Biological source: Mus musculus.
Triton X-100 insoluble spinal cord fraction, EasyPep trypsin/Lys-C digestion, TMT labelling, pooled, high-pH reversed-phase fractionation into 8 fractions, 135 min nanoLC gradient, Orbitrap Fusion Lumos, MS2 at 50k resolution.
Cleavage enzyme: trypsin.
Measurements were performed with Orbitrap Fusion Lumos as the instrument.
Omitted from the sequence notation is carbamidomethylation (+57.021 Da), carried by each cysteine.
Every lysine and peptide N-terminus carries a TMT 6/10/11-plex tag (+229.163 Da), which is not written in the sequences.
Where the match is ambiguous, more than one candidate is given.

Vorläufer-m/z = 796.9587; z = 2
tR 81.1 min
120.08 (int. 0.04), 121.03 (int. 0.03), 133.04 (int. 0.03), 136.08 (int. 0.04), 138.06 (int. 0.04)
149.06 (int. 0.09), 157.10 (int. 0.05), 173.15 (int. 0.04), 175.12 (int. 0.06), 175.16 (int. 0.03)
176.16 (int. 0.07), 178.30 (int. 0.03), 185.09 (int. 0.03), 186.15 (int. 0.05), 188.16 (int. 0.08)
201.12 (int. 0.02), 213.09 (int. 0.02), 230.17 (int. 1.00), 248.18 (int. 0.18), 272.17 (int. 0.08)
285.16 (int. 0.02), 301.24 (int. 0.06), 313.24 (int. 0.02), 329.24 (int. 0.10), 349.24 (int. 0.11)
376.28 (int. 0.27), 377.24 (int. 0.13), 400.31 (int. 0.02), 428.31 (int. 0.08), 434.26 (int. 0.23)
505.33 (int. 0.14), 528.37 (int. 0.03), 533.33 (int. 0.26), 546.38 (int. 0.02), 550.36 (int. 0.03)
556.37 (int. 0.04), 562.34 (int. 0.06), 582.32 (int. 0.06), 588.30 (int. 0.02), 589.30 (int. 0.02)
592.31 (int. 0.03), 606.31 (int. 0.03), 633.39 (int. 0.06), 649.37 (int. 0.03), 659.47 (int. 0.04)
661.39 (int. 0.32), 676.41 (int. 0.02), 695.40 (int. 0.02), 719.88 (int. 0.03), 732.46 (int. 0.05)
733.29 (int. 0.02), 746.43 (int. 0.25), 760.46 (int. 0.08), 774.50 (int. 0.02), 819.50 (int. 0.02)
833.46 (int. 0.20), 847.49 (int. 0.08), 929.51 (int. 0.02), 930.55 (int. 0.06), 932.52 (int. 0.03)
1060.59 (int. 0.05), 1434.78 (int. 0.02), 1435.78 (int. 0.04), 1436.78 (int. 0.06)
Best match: FGVQVSPSGEK
Probability correct: 0.99
Monoisotopic mass: 1591.8976 Da
Share of listed intensity explained: 66%
Backbone bonds with an ion: 9 of 10
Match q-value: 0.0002
Protein match: NADH dehydrogenase [ubiquinone] iron-sulfur protein 6, mitochondrial (Ndufs6, P52503)
Protein positions: 20-30
Cleavage: one end was not made by the enzyme
Peak annotations: Imm-F (120.08) | internal GV (157.10) | internal SP (185.09) | tag ion (230.17) | internal GVQ (285.16) | a(1) (349.24) | y(1) (376.28) | b(1) (377.24) | b(2) (434.26) | a(3) (505.33) | b(3) (533.33) | y(3) (562.34) | a(4) (633.39) | y(4) (649.37) | b(4) (661.39) | a(5) (732.46) | y(5) (746.43) | b(5) (760.46) | a(6) (819.50) | y(6) (833.46) | b(6) (847.49) | y(7) (932.52) | y(8) (1060.59)